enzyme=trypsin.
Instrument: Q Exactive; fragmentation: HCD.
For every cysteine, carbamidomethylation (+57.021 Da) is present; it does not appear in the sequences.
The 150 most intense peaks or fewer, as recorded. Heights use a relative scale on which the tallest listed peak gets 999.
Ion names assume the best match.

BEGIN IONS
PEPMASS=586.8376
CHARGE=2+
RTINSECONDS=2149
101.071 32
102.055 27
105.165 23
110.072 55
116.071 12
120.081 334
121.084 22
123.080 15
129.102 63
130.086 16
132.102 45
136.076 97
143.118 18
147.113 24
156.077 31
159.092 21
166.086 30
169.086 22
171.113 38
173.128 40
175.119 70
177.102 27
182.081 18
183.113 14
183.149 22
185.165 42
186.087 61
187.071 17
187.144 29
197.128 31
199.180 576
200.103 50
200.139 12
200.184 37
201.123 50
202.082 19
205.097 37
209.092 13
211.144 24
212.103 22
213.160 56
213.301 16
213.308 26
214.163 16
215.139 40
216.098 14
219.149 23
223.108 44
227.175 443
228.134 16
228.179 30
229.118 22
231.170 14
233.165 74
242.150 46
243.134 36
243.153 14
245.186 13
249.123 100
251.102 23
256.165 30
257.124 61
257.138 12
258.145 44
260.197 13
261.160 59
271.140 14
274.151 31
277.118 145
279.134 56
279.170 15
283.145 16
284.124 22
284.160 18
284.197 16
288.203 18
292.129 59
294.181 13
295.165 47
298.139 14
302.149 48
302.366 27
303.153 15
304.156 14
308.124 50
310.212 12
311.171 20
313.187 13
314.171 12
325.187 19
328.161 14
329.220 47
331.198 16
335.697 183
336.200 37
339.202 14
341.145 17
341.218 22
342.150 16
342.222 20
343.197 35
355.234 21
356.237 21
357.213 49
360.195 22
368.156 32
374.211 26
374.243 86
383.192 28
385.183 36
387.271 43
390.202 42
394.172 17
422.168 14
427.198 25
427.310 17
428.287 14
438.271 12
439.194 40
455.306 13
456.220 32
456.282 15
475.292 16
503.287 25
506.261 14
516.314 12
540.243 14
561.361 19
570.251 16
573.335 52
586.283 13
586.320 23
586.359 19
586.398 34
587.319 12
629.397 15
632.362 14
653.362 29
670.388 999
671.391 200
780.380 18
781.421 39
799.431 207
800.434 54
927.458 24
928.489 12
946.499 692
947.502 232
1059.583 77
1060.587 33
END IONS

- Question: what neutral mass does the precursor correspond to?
  Mass (neutral) 1171.661 Da, computed as (m/z − 1.00728) × 2.

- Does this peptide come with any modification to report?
  Modifications to report: none.

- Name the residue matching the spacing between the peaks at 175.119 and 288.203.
  The gap is 113.084, which matches leucine or isoleucine (L/I), residue mass 113.084.

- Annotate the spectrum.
  y1 +R: 175.119
y2 +I: 288.203
y3 +V: 387.271
y4 +E: 516.314
y5 +G: 573.335
y6 +P: 670.388
y6(2+): 335.697
y7 +E: 799.431
y8 +F: 946.499
y9 +L: 1059.583
b2 +IL: 227.175
b3 +F: 374.243
b4 +E: 503.287
y6-17: 653.362
y7-18: 781.421
y8-18: 928.489
a2: 199.180
a4: 475.292
int(VI-28): 185.165
int(GE): 187.071
int(EV-28): 201.123
int(VI): 213.160
int(EV): 229.118
int(LF-28): 233.165
int(FE-28): 249.123
int(LF): 261.160
int(FE): 277.118
int(EPG): 284.124
int(PGEV): 383.192
int(LFE): 390.202
Imm-E: 102.055
Imm-F: 120.081
Imm-F isotope: 121.084
a2 isotope: 200.184
int(VI) isotope: 214.163
b2 isotope: 228.179
y6(2+) isotope: 336.200
y6 isotope: 671.391
y7 isotope: 800.434
y8 isotope: 947.502
y9 isotope: 1060.587

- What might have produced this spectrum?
  ILFEPGEVIR
Match confidence: 99%
Next best: nothing close